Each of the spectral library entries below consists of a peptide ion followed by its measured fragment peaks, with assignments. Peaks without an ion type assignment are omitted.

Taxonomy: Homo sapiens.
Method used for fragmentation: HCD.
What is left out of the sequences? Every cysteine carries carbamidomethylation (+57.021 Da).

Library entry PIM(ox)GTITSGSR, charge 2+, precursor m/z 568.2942
• 183.150 (100) = a2
• 211.144 (56) = b2
• 358.179 (43) = b3
• 406.207 (7) = y4
• 507.250 (29) = y5
• 620.340 (10) = y6
• 721.386 (11) = y7
• 778.408 (64) = y8
• 861.439 (42) = y9-CH4SO
• 925.451 (58) = y9
Reliability: 99%

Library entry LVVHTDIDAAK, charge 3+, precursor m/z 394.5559
• 110.072 (67) = imm. H
• 129.102 (73) = y1-H2O
• 130.086 (71) = y1-NH3
• 147.113 (100) = y1
• 185.165 (71) = a2
• 201.124 (8) = y2-NH3
• 209.140 (12) = VH-CO internal
• 213.160 (12) = b2
• 218.150 (20) = y2
• 237.135 (48) = VH internal
• 239.114 (9) = HT internal
• 289.187 (30) = y3
• 333.188 (13) = b6++
• 336.203 (14) = VVH internal
• 354.141 (7) = HTD internal
• 404.215 (14) = y4
• 426.714 (54) = y8-H2O++
• 435.720 (75) = y8++
• 476.247 (23) = y9-H2O++
• 485.253 (21) = y9++
• 517.300 (13) = y5
• 534.788 (13) = y10++
• 591.326 (10) = precursor++
• 632.325 (14) = y6
• 733.373 (57) = y7
• 870.430 (15) = y8
Reliability: 99%

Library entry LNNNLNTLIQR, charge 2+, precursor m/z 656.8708
• 101.072 (16) = imm. Q
• 112.087 (10) = imm. R-NH3
• 175.119 (71) = y1
• 200.138 (11) = a2
• 211.105 (15) = b2-NH3
• 228.135 (42) = b2
• 286.148 (13) = y2-NH3
• 303.178 (41) = y2
• 325.147 (11) = b3-NH3
• 342.179 (16) = b3
• 416.263 (40) = y3
• 429.262 (13) = y7++
• 439.195 (14) = b4-NH3
• 456.219 (15) = b4
• 529.346 (26) = y4
• 630.396 (43) = y5
• 744.438 (100) = y6
• 857.523 (47) = y7
• 971.564 (37) = y8
• 1068.583 (16) = y9-NH3
• 1085.608 (54) = y9
Reliability: 99%

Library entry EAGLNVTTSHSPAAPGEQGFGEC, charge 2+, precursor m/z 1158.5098
• 120.081 (5) = imm. F
• 179.048 (35) = y1
• 187.071 (11) = GE internal
• 205.096 (5) = GF internal
• 256.128 (3) = SPA internal
• 258.107 (7) = b3
• 262.117 (4) = GFG internal
• 284.123 (15) = PGE internal
• 290.079 (14) = y2-H2O
• 308.090 (5) = y2
• 333.154 (3) = QGF internal
• 334.138 (6) = FGE internal
• 347.100 (8) = y3-H2O
• 353.180 (4) = b4-H2O
• 365.111 (14) = y3
• 391.159 (7) = GFGE internal
• 412.181 (20) = PGEQ internal
• 467.222 (4) = b5-H2O
• 469.202 (9) = PGEQG internal
• 512.179 (9) = y4
• 566.291 (8) = b6-H2O
• 569.199 (11) = y5
• 584.300 (4) = b6
• 616.270 (12) = PGEQGF internal
• 679.249 (8) = y6-H2O
• 697.258 (10) = y6
• 962.360 (12) = y9-H2O
• 980.373 (100) = y9
• 982.491 (3) = a10
• 992.475 (9) = b10-H2O
• 1010.485 (10) = b10
• 1051.407 (14) = y10
• 1069.523 (5) = a11
• 1079.507 (14) = b11-H2O
• 1097.517 (30) = b11
• 1219.490 (5) = y12
• 1247.595 (8) = b13-H2O
• 1265.606 (19) = b13
• 1308.649 (9) = a14
• 1318.633 (19) = b14-H2O
• 1336.643 (50) = b14
• 1619.758 (4) = b17
• 1732.709 (3) = y17
Reliability: 99%

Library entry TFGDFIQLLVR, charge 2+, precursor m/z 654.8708
• 120.081 (24) = imm. F
• 175.119 (10) = y1
• 177.102 (4) = FG-CO internal
• 205.098 (2) = FG internal
• 221.129 (100) = a2
• 231.114 (2) = b2-H2O
• 233.166 (2) = FI-CO internal
• 242.151 (2) = IQ internal
• 249.124 (20) = b2
• 257.161 (1) = y2-NH3
• 261.161 (1) = FI internal
• 274.188 (6) = y2
• 288.135 (2) = b3-H2O
• 306.146 (4) = b3
• 320.125 (9) = FGD internal
• 355.237 (2) = IQL internal
• 387.272 (8) = y3
• 389.220 (1) = FIQ internal
• 403.163 (4) = b4-H2O
• 421.173 (6) = b4
• 433.208 (2) = GDFI internal
• 467.195 (1) = FGDF internal
• 500.357 (11) = y4
• 540.249 (2) = a5
• 550.230 (3) = b5-H2O
• 568.243 (2) = b5
• 611.391 (3) = y5-NH3
• 628.416 (31) = y5
• 645.867 (2) = precursor-H2O++
• 663.316 (1) = b6-H2O
• 741.500 (25) = y6
• 888.569 (26) = y7
• 1003.596 (13) = y8
• 1042.605 (2) = y9-H2O
• 1043.601 (2) = y9-NH3
• 1060.618 (91) = y9
• 1207.691 (3) = y10
Reliability: 99%

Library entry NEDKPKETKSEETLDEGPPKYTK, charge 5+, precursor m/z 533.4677
• 129.102 (100) = y1-H2O
• 130.086 (16) = y1-NH3
• 136.076 (13) = imm. Y
• 147.113 (26) = y1
• 216.098 (12) = a2
• 248.161 (10) = y2
• 323.207 (8) = PPK internal
• 367.216 (20) = y6++
• 395.727 (41) = y7++
• 411.223 (11) = y3
• 451.240 (12) = y8-H2O++
• 460.249 (23) = y8++
• 517.761 (26) = y9++
• 539.317 (10) = y4
• 574.302 (14) = y10++
• 618.357 (12) = y5-H2O
• 636.373 (43) = y5
• 726.361 (9) = y19+++
• 733.424 (19) = y6
• 790.448 (17) = y7
Reliability: 99%